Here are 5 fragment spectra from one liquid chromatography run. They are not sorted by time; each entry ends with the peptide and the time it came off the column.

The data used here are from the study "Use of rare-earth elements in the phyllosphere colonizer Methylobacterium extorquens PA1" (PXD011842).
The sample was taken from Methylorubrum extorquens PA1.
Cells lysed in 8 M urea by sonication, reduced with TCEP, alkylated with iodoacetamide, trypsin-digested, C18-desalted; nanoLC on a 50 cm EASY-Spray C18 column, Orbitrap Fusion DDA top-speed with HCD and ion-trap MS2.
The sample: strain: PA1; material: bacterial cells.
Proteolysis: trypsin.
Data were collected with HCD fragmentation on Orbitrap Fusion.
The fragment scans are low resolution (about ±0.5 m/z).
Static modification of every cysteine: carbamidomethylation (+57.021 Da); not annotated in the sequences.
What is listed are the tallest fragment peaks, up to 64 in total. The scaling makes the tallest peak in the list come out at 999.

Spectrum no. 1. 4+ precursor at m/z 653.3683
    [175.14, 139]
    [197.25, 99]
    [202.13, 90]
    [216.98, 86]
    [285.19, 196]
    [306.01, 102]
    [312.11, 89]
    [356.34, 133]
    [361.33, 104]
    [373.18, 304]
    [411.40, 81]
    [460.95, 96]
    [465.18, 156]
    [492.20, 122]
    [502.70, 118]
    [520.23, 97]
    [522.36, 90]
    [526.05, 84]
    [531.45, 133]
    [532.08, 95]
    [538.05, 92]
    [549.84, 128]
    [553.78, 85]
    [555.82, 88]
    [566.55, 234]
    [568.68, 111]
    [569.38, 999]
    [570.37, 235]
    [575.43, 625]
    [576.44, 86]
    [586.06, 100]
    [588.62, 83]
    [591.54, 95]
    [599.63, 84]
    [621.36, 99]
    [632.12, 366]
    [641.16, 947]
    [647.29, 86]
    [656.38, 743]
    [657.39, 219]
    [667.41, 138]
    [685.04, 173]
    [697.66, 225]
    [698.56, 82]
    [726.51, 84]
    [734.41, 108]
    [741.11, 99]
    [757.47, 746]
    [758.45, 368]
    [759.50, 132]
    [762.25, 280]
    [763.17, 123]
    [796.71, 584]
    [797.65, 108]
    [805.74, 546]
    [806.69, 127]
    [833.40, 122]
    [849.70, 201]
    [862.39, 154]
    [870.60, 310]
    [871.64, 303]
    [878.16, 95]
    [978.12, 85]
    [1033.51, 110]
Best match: RLGKPVVVATQMLESMITSPVPTR
Assignment confidence: confident, 99%
Other possibilities: -
Assigned peaks: 175.14 y1, 373.18 y3, 460.95 b9(2+), 569.38 y5, 570.37 y5+i, 575.43 b11(2+), 632.12 b12-H2O(2+), 641.16 b12(2+), 656.38 y6, 657.39 y6+i, 697.66 b13(2+), 757.47 y7, 758.45 y7+i, 762.25 b14(2+) or y21(3+), 796.71 b15-H2O(2+), 805.74 b15(2+), 849.70 b8, 870.60 y8, 978.12 b18(2+)
RT: 86.1 min

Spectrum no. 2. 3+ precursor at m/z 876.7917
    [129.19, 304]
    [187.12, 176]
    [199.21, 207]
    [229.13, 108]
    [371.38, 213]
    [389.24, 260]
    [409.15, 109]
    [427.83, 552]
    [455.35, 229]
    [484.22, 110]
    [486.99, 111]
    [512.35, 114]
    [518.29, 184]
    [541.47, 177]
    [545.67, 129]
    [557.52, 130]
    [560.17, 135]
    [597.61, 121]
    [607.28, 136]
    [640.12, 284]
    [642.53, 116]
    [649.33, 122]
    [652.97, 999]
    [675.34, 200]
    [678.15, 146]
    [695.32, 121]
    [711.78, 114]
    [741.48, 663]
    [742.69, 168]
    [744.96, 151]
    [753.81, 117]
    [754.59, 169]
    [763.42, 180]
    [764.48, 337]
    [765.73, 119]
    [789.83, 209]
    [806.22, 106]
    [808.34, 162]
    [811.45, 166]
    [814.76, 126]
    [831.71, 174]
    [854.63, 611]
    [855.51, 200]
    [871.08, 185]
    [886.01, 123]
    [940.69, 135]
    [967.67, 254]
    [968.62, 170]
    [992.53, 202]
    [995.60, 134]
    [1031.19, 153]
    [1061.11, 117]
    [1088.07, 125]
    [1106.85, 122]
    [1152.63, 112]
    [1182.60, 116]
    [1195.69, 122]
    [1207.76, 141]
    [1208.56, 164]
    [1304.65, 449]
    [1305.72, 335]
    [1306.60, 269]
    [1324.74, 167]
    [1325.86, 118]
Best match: TLKGGANVLLLDEPTNDLDMETLR
Assignment confidence: confident, 99%
Other possibilities: -
Assigned peaks: 187.12 a2, 229.13 b5(2+), 371.38 b8(2+) or y3-H2O, 389.24 y3, 427.83 b9(2+), 518.29 y4, 642.53 b7, 649.33 y5, 652.97 y11(2+), 711.78 b14(2+), 741.48 b8, 764.48 y6, 831.71 y14(2+), 854.63 b9, 855.51 b9+i, 871.08 parent-H2O(3+), 967.67 b10, 968.62 b10+i, 992.53 y8, 1195.69 b12, 1207.76 y22(2+) or y10, 1304.65 y11, 1305.72 y11+i, 1324.74 b13, 1325.86 b13+i
RT: 78.5 min

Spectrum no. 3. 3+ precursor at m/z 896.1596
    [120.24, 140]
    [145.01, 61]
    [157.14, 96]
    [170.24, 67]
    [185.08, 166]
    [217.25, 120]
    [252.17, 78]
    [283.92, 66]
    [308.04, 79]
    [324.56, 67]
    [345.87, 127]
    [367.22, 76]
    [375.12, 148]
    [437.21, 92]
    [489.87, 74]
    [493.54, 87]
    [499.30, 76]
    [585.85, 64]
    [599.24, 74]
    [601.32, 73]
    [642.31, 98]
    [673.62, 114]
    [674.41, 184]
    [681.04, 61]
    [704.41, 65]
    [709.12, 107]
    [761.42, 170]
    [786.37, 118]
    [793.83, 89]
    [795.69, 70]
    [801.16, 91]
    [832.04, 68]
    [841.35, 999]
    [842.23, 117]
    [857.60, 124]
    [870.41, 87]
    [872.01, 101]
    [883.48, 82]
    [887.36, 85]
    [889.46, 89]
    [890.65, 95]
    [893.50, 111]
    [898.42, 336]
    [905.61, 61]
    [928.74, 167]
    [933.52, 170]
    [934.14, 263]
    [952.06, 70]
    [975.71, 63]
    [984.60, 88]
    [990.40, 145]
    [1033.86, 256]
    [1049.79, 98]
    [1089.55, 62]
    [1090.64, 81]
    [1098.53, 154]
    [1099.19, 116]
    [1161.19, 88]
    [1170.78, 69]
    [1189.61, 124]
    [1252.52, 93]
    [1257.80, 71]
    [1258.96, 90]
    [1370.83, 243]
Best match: AIFCESIANPGGVITDIAALSVIAKR
Assignment confidence: confident, 99%
Other possibilities: -
Assigned peaks: 120.24 immonium F, 157.14 a2 or y1-H2O, 185.08 b2, 599.24 y18(3+), 673.62 y6, 786.37 y7, 832.04 y17-H2O(2+), 841.35 y17(2+), 857.60 y8, 898.42 y18(2+), 928.74 y9, 933.52 y19(2+), 990.40 y20(2+), 1033.86 y21(2+), 1098.53 y22(2+), 1189.61 a12, 1257.80 y12, 1370.83 y13
RT: 104.4 min

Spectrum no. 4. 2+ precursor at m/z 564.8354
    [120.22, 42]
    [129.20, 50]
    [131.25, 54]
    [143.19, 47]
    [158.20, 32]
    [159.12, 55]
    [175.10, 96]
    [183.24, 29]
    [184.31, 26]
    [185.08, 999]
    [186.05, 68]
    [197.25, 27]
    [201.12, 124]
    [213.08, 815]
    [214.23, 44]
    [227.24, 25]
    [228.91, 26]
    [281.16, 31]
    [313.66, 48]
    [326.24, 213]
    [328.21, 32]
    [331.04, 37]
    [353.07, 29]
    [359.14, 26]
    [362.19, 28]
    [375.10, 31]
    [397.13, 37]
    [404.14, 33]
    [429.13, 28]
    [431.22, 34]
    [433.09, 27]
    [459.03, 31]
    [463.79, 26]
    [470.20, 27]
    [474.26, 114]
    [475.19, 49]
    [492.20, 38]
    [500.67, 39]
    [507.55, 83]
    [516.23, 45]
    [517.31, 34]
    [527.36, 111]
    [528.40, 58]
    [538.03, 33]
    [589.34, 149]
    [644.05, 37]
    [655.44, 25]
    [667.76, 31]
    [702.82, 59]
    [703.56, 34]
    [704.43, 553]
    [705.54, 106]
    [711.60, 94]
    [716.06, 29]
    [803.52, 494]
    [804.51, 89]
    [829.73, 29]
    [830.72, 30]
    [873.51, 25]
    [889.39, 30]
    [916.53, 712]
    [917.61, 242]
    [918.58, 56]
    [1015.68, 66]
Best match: IVLVDDSLVR
Assignment confidence: confident, 99%
Other possibilities: -
Assigned peaks: 175.10 y1, 185.08 a2, 213.08 b2, 326.24 b3, 474.26 y4, 475.19 y4+i, 589.34 y5, 655.44 b6, 704.43 y6, 705.54 y6+i, 803.52 y7, 804.51 y7+i, 916.53 y8, 917.61 y8+i, 1015.68 y9
RT: 64.0 min

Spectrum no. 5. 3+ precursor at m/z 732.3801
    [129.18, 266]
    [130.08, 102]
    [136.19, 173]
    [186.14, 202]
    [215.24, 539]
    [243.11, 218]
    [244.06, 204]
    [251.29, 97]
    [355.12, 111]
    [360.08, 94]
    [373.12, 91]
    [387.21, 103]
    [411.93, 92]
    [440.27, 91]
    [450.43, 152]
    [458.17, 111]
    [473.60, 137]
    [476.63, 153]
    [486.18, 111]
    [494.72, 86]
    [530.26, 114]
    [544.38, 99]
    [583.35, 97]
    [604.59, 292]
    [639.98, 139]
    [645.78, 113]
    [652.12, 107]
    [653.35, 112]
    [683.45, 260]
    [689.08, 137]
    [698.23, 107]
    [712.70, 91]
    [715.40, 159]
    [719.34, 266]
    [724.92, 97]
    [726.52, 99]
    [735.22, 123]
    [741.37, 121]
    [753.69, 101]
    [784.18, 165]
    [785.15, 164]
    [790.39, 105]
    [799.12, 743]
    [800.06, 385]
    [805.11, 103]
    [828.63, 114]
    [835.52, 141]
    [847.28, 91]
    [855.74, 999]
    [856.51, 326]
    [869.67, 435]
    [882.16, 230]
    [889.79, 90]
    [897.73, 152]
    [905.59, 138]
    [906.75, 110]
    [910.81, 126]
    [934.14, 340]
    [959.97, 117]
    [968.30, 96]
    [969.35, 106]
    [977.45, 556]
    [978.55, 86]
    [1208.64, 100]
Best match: LESGVICASAGNHAQGVALAAAK
Assignment confidence: confident, 99%
Other possibilities: -
Assigned peaks: 129.18 y1-H2O, 215.24 a2, 243.11 b2, 360.08 y4, 387.21 b4, 486.18 b5, 544.38 y6, 604.59 y13(2+), 639.98 y14(2+) or b13-H2O(2+), 683.45 y15(2+) or y8-NH3, 719.34 y16(2+), 726.52 parent-H2O(3+), 741.37 b7-H2O, 799.12 y17(2+), 828.63 y9, 855.74 y18(2+), 977.45 y21(2+)
RT: 46.8 min